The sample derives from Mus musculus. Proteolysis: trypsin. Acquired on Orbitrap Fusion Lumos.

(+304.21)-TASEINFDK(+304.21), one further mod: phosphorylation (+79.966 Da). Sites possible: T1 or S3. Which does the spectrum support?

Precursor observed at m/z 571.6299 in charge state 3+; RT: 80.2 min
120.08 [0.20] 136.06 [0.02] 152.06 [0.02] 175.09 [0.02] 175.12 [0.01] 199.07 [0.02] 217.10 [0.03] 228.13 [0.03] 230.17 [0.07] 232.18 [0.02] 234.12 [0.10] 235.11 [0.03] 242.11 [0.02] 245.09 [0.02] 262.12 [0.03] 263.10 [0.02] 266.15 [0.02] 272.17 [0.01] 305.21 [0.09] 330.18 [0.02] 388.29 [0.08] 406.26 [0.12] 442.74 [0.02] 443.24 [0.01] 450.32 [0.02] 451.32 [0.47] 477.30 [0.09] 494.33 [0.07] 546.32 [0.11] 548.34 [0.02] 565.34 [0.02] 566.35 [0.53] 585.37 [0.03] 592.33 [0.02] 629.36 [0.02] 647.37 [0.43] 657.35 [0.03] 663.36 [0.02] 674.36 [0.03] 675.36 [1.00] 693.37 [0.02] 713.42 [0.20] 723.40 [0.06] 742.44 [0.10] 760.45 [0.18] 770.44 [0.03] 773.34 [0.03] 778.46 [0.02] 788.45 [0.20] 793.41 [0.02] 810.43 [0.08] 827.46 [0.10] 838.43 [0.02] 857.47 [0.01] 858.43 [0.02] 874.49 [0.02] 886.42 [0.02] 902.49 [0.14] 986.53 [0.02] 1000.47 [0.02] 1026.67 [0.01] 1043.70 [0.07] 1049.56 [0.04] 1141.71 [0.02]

The assignment to S3 agrees with b1 at 406.26 and b2 at 477.30, while the assignment to T1 does not. The modification is assigned to S3: (+304.21)-TAS(+79.97)EINFDK(+304.21).

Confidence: 99%
Peak labels:
mz,ion
675.36,b4-H3PO4
566.35,y2
451.32,y1
788.45,b5-H3PO4
713.42,y3
120.08,immonium F
902.49,b6-H3PO4
406.26,b1
546.32,b3-H3PO4
234.12,int(NF-CO)
827.46,y4
477.30,b2
305.21,intact tag
810.43,y4-NH3
1049.56,b7-H3PO4
773.34,b4
228.13,int(IN)
262.12,int(NF)
235.11,int(FD-CO)
548.34,y2-H2O
886.42,b5
263.10,int(FD)
858.43,a5
1000.47,b6